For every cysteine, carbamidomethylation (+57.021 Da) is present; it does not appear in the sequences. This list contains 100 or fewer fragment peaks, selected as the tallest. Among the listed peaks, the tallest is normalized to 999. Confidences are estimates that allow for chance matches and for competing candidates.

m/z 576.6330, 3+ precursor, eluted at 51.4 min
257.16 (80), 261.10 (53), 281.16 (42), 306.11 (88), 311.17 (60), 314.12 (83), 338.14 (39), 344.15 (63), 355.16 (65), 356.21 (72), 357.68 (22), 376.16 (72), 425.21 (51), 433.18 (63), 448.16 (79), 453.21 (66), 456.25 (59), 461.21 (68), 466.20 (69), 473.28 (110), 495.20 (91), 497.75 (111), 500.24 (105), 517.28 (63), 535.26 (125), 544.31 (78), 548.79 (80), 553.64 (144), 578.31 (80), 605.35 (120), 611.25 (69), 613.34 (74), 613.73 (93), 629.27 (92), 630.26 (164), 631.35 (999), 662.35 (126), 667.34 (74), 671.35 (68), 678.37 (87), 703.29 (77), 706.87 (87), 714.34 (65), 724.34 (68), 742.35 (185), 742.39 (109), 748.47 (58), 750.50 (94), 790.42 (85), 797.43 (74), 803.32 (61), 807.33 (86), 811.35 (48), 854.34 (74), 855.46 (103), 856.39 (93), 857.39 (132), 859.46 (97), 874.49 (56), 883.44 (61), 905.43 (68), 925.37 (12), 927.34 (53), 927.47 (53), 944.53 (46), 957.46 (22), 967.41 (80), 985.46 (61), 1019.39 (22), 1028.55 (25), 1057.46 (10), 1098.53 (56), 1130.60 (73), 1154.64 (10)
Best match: AEHQYLNQLSAQGIR (prob. 99%)
Modified residues: none
Molecular formula: C74H118N24O24
Precursor mass error: +1.2 ppm
Backbone bonds with an ion: 8 of 14
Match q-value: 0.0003
Protein's organism: Escherichia coli
Residues the ladder does not order: A1-H3, Q8-L9, Q12-R15
Matched peaks: y4+ at 473.28 | y5+ at 544.31 | y6+ at 631.35 | b3+ at 338.14 | b4+ at 466.20 | b5+ at 629.27 | b6+ at 742.35 | b7+ at 856.39 | y4-NH3+ at 456.25 | y6-H2O+ at 613.34 | y8-NH3+ at 855.46 | b5-H2O+ at 611.25 | b6-H2O+ at 724.34 | b8-NH3+ at 967.41 | int SAQG at 344.15

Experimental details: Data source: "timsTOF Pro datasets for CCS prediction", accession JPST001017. The sample analysed here came from Escherichia coli. The sample: run type: fraction series; extract: tryptic digest, SCX StageTip fractionation; fraction: SCX fraction 1. Cleavage enzyme: trypsin. Measured on timsTOF Pro.